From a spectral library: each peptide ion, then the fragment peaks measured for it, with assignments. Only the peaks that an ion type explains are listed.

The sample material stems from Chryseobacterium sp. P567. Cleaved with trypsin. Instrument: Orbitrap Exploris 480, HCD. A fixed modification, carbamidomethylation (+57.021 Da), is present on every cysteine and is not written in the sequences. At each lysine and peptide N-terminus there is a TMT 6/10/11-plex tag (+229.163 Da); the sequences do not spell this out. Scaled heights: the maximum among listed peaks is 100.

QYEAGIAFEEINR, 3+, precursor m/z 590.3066
112.087 1 imm R-17
120.081 39 imm F
136.075 5 imm Y
143.118 6 GI-28 internal
158.092 2 y(1)-17
171.113 2 GI internal
175.119 10 y(1)
191.118 12 AF-28 internal
219.113 6 AF internal
228.134 1 IN internal
230.170 5 intact tag
231.097 9 EE-28 internal
242.149 1 AGI internal
249.123 5 FE-28 internal
259.092 4 EE internal
272.135 8 y(2)-17
277.118 6 FE internal
289.162 6 y(2)
330.234 2 a(1)
348.155 2 AFE internal
358.228 12 b(1)
385.219 2 y(3)-17
402.246 12 y(3)
406.160 4 FEE internal
477.198 2 AFEE internal
493.296 2 a(2)
513.277 2 y(4)-18
514.259 1 y(4)-17
521.291 12 b(2)
531.288 25 y(4)
622.339 4 a(3)
642.320 6 y(5)-18
643.308 2 y(5)-17
650.334 31 b(3)
660.330 35 y(5)
693.376 3 a(4)
721.371 17 b(4)
750.399 3 a(5)
760.381 3 b(5)-18
778.391 100 b(5)
790.370 1 y(6)-17
807.397 39 y(6)
861.409 2 y(7)-17
863.480 8 a(6)
878.434 37 y(7)
891.475 17 b(6)
962.512 11 b(7)
991.517 2 y(8)
1048.538 3 y(9)
ID confidence: 99%